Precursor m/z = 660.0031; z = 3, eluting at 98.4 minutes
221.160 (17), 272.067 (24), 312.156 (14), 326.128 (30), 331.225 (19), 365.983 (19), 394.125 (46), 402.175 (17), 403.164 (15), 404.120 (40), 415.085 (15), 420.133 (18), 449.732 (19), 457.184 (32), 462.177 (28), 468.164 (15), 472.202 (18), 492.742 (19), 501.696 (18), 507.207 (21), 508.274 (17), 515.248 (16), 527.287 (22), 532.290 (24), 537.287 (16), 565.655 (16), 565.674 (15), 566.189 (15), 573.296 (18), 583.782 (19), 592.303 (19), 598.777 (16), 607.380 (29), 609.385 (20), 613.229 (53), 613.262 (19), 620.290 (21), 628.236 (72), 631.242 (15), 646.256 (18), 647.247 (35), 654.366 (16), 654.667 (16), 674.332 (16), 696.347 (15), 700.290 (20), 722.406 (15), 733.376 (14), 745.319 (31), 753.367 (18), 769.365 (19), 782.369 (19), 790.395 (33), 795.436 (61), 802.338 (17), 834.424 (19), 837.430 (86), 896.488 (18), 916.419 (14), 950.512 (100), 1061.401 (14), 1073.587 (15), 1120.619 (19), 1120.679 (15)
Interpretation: EIC[Carbamidomethyl]QDVLGLLDDYLIAK, probable
PTMs: carbamidomethylation on C3
Elemental formula: C88H144N20O29S
Error: -12.8 ppm
Explained intensity: 32%
Cleavages seen: 8 of 16
Protein match: 14-3-3 domain-containing protein (LOC116066583, A0A8C9XWR8)
Location: 95-111
Order not shown by the fragments: E1-C3, Q4-D5, G8-L9, Y13-K17
Fragment assignments: internal DDY (394.13), b3 (403.16), internal C[Carbamidomethyl]QD (404.12), internal LDDY (507.21), y5 (607.38), b5-18 (628.24), b5 (646.26), y6 (722.41), b6 (745.32), y7 (837.43), y8 (950.51), y10 (1120.62)

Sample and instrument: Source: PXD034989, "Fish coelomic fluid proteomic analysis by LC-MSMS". The protease here was trypsin. The mass spectrometer used for acquisition was timsTOF Pro.